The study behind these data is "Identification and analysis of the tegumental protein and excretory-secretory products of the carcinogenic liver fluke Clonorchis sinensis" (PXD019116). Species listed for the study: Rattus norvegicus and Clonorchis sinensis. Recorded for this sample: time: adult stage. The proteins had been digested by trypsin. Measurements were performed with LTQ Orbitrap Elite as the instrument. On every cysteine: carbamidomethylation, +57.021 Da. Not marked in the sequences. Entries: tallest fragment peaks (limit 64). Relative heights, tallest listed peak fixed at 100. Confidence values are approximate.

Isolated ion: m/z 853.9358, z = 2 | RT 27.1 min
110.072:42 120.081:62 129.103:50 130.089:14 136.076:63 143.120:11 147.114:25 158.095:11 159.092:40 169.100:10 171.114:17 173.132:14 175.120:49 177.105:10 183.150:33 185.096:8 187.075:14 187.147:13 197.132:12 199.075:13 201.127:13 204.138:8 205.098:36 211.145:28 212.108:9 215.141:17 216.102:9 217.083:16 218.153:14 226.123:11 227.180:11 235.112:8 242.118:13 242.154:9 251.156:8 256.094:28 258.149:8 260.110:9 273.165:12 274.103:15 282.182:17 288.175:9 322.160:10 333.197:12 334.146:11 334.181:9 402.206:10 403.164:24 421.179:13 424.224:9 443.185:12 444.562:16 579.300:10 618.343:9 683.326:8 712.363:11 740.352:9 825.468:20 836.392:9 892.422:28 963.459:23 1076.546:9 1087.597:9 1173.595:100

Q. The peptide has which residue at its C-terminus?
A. Residue: arginine (R).

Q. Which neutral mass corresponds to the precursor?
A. With 1.00728 as the proton mass, (m/z − 1.00728) × 2 = 1705.857 Da.

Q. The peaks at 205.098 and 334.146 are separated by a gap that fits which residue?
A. Observed 129.048, residue mass 129.043, matched to glutamate (E).

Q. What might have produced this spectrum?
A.
  FGESIPIAPSEEFQR | 99%

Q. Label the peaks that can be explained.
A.
1173.595,y10
120.081,immonium F
175.120,y1
205.098,b2
256.094,int. GES-H2O
892.422,y7
403.164,b4-H2O
963.459,y8
282.182,int. PIA
274.103,int. GES
421.179,b4
334.146,b3
158.095,y1-NH3
177.105,a2
579.300,y4
1076.546,y9

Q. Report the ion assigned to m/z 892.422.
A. m/z 892.422 = y7; the last 7 residues (PSEEFQR), charge 1+.